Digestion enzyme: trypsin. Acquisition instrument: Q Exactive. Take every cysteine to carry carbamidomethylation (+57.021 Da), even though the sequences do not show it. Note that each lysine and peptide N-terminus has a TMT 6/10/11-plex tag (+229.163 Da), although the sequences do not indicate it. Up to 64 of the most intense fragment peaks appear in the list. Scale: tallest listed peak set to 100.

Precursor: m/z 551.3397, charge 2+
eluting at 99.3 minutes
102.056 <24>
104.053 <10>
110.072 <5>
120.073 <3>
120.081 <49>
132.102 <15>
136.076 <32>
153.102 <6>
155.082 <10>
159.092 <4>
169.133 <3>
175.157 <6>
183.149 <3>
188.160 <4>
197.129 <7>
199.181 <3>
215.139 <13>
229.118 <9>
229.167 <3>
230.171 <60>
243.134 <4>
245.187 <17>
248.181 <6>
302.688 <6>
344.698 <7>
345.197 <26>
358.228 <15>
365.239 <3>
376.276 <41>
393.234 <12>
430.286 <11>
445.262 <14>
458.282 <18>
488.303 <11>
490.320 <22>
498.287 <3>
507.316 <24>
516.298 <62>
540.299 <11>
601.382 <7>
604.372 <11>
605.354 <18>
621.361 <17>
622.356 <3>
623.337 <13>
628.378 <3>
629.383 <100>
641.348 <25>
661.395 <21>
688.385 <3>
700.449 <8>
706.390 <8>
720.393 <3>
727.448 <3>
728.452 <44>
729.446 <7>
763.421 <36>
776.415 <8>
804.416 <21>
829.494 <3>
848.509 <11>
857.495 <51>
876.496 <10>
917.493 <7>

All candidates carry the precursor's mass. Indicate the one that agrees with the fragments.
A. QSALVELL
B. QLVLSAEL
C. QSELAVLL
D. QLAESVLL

Candidate A: QSALVELL. Matched b and y ions: 8 for A, 2 for B, 5 for C and 4 for D.

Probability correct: 0.99
Fragment matches:
b4: 629.383
b3: 516.298
whole tag: 230.171
b6: 857.495
b5: 728.452
imm. E: 102.056
y2: 245.187
y1: 132.102
b1: 358.228
b2: 445.262
a3: 488.303
b3-H2O: 498.287
a6: 829.494